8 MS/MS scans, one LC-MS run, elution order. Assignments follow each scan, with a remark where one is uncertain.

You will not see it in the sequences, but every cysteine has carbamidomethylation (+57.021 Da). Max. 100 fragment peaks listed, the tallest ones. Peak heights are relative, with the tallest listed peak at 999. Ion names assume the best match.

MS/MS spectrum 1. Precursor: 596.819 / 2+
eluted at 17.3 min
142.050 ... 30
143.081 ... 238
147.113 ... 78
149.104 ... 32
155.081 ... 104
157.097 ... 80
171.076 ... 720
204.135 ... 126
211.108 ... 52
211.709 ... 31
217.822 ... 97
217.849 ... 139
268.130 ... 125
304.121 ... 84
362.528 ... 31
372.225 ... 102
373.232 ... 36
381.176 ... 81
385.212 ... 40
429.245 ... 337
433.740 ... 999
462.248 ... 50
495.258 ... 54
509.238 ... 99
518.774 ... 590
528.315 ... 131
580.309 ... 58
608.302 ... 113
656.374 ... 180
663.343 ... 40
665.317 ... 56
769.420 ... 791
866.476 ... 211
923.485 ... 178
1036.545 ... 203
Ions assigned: 518.774 (y11++) | 1036.545 (y11) | 204.135 (y2) | 372.225 (y4) | 157.097 (b2) | 147.113 (y1)
Putative peptide: VGGLGPPQDPAGK (prob. 0.90)
Intensity explained: 19%
Backbone bonds with an ion: 4 of 12
Precursor neutral mass: 1191.623 Da

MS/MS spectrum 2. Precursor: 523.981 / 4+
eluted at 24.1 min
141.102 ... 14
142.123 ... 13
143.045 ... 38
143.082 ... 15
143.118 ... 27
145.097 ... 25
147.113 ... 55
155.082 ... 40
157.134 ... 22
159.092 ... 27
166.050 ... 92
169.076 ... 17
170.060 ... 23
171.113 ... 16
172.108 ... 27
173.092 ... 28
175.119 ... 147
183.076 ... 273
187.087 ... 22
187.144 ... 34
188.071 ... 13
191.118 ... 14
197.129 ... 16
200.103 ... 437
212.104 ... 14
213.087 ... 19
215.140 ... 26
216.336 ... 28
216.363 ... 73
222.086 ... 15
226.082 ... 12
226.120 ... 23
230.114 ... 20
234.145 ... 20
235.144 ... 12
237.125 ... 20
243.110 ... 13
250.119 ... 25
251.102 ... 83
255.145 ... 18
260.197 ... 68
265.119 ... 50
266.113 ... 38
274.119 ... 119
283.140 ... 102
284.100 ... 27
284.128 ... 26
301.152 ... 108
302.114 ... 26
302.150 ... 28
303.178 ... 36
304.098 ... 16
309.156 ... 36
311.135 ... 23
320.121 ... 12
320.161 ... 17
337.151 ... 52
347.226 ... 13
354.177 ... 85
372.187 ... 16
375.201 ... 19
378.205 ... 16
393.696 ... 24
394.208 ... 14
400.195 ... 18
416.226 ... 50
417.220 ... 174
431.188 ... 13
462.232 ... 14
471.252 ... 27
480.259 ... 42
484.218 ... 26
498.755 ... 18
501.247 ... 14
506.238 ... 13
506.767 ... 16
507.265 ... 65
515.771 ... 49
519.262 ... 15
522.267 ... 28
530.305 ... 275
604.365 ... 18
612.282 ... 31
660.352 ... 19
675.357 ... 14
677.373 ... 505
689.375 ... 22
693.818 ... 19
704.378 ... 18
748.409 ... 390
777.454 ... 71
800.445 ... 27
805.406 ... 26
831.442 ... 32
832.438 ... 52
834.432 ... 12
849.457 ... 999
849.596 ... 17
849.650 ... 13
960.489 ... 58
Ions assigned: 175.119 (y1) | 274.119 (a2) | 612.282 (y9++) | 284.100 (b2-H2O) | 159.092 (immonium W) | 302.114 (b2) | 393.696 (y6++) | 693.818 (y10++)
Putative peptide: DWQNYYYHHPQDRDR (prob. 0.90)
Intensity explained: 7%
Backbone bonds with an ion: 5 of 14
Precursor neutral mass: 2091.895 Da
Likely also present: AQTAFLNQR/2 at m/z 524.78, with 200.103 (b2) | 301.152 (b3) | 303.178 (y2) | 372.187 (b4) | 417.220 (y3) | 530.305 (y4) | 677.373 (y5) | 748.409 (y6) | 849.457 (y7)

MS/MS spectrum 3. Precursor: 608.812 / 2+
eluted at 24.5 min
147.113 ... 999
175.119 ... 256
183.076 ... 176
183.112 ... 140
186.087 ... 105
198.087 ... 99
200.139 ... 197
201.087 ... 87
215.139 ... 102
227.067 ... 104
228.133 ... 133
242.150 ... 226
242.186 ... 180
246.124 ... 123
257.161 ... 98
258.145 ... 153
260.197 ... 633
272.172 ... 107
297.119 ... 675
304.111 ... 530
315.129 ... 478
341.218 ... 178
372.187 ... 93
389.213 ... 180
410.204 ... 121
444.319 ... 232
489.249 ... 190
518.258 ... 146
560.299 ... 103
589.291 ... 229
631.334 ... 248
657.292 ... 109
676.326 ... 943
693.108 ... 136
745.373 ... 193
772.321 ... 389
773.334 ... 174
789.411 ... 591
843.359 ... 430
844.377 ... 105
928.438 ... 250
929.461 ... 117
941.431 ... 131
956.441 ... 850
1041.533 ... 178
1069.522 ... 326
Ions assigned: 147.113 (y1) | 676.326 (y6) | 297.119 (b3-H2O) | 789.411 (y7) | 315.129 (b3) | 589.291 (y5) | 389.213 (y3) | 341.218 (internal NLL) | 183.076 (b2-H2O) | 258.145 (y2-NH3) | 518.258 (y4) | 410.204 (b4-H2O) | 257.161 (y2-H2O) | 372.187 (y3-NH3) | 201.087 (b2)
Putative peptide: EANLLSAENQK (prob. 0.99)
Intensity explained: 42%
Backbone bonds with an ion: 8 of 10
Precursor neutral mass: 1215.609 Da

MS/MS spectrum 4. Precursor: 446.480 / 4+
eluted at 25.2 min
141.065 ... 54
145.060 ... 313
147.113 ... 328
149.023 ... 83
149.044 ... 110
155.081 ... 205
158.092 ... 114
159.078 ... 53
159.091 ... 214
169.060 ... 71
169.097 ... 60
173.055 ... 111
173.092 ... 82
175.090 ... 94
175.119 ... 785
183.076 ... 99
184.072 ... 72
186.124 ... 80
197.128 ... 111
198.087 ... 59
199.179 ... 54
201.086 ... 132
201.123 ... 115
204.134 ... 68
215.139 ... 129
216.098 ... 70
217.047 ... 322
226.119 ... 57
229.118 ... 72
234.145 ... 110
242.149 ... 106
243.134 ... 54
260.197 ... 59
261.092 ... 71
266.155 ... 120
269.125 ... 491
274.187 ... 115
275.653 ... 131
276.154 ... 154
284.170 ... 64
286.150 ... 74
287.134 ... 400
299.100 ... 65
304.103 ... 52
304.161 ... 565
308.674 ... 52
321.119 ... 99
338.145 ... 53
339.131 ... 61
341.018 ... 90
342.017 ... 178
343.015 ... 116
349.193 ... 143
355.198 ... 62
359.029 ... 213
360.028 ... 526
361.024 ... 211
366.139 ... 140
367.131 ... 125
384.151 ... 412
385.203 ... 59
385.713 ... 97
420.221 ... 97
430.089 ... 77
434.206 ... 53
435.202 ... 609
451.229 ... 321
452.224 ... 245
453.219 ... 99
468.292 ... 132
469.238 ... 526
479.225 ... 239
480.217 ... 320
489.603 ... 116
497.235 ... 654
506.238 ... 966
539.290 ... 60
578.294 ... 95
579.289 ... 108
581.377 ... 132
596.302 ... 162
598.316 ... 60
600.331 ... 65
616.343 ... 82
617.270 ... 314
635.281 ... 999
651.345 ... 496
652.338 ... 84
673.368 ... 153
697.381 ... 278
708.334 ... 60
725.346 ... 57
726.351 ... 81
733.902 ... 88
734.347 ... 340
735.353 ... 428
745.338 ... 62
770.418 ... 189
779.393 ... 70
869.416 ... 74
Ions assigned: 147.113 (y1) | 145.060 (b2) | 159.091 (immonium W) | 770.418 (y7) | 673.368 (y6) | 489.603 (y13+++) | 420.221 (y3) | 385.713 (y7++) | 733.902 (y13++) | 616.343 (y5) | 184.072 (b3-H2O) | 299.100 (b4-H2O) | 308.674 (y5++)
Putative peptide: GSGDPMRPSKPGPVSWK (prob. 0.90)
Intensity explained: 10%
Backbone bonds with an ion: 7 of 16
Precursor neutral mass: 1781.891 Da

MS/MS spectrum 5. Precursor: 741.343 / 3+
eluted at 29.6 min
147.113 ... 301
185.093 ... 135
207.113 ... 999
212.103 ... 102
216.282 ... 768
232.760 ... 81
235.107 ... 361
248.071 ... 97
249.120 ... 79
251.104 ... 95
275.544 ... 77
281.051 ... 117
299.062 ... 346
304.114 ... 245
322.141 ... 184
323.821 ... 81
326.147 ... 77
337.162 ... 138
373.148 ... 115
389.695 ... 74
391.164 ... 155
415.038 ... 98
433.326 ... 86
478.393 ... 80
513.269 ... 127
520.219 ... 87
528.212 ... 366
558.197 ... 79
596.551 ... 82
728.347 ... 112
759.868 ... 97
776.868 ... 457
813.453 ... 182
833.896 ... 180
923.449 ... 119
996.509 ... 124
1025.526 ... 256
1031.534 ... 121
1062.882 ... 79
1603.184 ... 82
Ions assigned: 207.113 (a2) | 776.868 (y13++) | 528.212 (internal PPMSD) | 235.107 (b2) | 147.113 (y1) | 1025.526 (y8) | 322.141 (b3) | 813.453 (y6) | 833.896 (y14++) | 391.164 (b4-H2O) | 513.269 (y8++) | 728.347 (y12++) | 212.103 (internal NP) | 251.104 (internal YS)
Putative peptide: AYSSFNPPMSDPDRPPCRK (prob. 0.90)
Intensity explained: 52%
Backbone bonds with an ion: 8 of 18
Precursor neutral mass: 2221.007 Da

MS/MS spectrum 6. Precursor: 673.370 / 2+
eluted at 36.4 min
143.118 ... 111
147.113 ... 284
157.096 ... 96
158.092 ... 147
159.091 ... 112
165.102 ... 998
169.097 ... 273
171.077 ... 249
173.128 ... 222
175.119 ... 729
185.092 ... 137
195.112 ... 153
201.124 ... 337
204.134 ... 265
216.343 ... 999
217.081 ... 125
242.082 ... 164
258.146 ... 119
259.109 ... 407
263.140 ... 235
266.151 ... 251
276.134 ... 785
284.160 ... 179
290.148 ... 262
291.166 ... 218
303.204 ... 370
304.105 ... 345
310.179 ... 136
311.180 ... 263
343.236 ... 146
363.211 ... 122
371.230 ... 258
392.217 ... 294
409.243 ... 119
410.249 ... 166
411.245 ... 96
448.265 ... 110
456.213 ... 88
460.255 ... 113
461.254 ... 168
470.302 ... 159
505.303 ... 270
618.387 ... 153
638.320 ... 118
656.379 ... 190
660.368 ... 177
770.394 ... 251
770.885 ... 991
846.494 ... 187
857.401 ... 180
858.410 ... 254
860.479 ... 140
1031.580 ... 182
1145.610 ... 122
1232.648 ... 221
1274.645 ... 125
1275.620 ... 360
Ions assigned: 201.124 (b2) | 392.217 (y4) | 147.113 (y1) | 505.303 (y5) | 173.128 (a2) | 1232.648 (y12) | 291.166 (y3) | 846.494 (y8) | 1031.580 (y10) | 618.387 (y6) | 1145.610 (y11)
Putative peptide: ISNGQDLIITGSK (prob. 0.99)
Intensity explained: 17%
Backbone bonds with an ion: 9 of 12
Precursor neutral mass: 1344.725 Da

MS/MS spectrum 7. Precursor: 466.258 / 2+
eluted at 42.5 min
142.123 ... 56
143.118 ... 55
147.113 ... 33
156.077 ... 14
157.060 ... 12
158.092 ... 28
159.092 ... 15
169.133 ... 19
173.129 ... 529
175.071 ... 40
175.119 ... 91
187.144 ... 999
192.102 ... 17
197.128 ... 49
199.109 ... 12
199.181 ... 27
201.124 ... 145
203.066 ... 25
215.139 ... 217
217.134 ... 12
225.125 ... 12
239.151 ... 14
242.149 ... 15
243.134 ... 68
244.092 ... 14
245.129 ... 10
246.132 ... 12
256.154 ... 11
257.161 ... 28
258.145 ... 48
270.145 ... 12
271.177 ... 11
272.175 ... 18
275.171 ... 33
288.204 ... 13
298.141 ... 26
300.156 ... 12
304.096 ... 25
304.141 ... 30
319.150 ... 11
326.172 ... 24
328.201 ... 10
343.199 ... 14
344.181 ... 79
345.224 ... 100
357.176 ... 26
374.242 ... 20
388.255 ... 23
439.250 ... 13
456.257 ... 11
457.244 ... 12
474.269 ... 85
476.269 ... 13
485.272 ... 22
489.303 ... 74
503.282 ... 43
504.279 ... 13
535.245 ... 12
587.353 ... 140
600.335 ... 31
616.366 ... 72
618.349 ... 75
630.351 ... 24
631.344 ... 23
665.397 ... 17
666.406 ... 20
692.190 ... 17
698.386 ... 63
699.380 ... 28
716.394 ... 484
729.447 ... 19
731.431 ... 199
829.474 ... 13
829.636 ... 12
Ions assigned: 731.431 (y6) | 618.349 (y5) | 489.303 (y4) | 258.145 (y2-NH3) | 275.171 (y2) | 147.113 (y1) | 600.335 (y5-H2O) | 257.161 (y2-H2O) | 388.255 (y3)
Putative peptide: AELETLQK (prob. 0.90)
Intensity explained: 12%
Backbone bonds with an ion: 6 of 7
Precursor neutral mass: 930.501 Da
Likely also present: TIEIEGLR/2 at m/z 465.77, with 175.119 (y1) | 215.139 (b2) | 288.204 (y2) | 344.181 (b3) | 345.224 (y3) | 474.269 (y4) | 587.353 (y5) | 716.394 (y6) | 829.474 (y7)

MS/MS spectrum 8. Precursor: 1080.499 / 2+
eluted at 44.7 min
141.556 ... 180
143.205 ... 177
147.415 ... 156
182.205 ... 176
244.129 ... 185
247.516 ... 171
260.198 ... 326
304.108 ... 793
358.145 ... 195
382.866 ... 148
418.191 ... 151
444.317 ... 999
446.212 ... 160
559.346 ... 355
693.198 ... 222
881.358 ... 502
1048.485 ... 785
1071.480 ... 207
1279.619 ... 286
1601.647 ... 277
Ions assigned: 444.317 (y4) | 881.358 (b7) | 559.346 (y5) | 260.198 (y2) | 1279.619 (y11) | 1601.647 (b13) | 1071.480 (prec-H2O++) | 358.145 (b3-H2O) | 244.129 (internal DK)
Putative peptide: [Gln->pyro-Glu]-QTYDKFDTNM[Oxidation]RSDDALLK (prob. 0.60)
Precursor neutral mass: 2158.983 Da

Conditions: Sample organism: Bos taurus. The study asks how an enhanced plane of nutrition in early life affects the anterior pituitary proteome of heifer calves. Calves were fed a high or moderate plane of nutrition from 3 to 21 weeks of age. Anterior pituitary tissue was then harvested for label-free proteomics. The sample: material: anterior pituitary; time: 21 weeks of age. Digestion of the proteins employed trypsin. Fragmentation by HCD; spectra measured on Q Exactive HF.